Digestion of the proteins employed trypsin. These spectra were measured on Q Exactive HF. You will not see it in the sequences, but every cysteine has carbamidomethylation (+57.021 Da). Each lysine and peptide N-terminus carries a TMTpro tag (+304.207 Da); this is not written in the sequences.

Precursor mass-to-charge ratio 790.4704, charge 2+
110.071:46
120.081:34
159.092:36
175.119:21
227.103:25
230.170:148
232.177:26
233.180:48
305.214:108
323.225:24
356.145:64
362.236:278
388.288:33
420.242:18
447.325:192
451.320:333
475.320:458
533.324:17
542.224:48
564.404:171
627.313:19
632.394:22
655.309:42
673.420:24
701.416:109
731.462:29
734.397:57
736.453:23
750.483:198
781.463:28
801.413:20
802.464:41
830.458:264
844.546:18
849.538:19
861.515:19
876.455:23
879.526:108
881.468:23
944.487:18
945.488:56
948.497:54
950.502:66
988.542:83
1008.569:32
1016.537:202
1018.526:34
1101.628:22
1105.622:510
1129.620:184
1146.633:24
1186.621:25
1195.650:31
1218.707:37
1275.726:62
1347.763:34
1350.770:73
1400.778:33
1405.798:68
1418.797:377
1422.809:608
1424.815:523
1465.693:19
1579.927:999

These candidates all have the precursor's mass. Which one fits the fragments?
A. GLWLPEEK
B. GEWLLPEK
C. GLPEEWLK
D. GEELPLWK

C, namely GLPEEWLK. Compare the matched b and y ions: 6 for A, 4 for B, 13 for C and 6 for D.

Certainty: 99%
Interpreted peaks: 1579.927 precursor, 1105.622 y6, 475.320 b2, 451.320 y1, 362.236 b1, 830.458 b5, 1016.537 b6, 750.483 y3, 447.325 a2, 1129.620 b7, 564.404 y2, 701.416 b4, 305.214 cleaved tag, 879.526 y4, 988.542 a6, 356.145 internal PEE, 542.224 internal PEEW, 655.309 internal PEEWL, 802.464 a5, 1218.707 y7, 159.092 imm W, 1008.569 y5, 781.463 precursor-H2O^2+, 227.103 internal PE, 673.420 a4, 1101.628 a7, 861.515 y4-H2O
Probable second peptide in the scan: DIVVLGVEK, 2+, precursor 790.50. Ions: 533.324 b2, 632.394 b3, 731.462 b4, 736.453 y4, 844.546 b5, 849.538 y5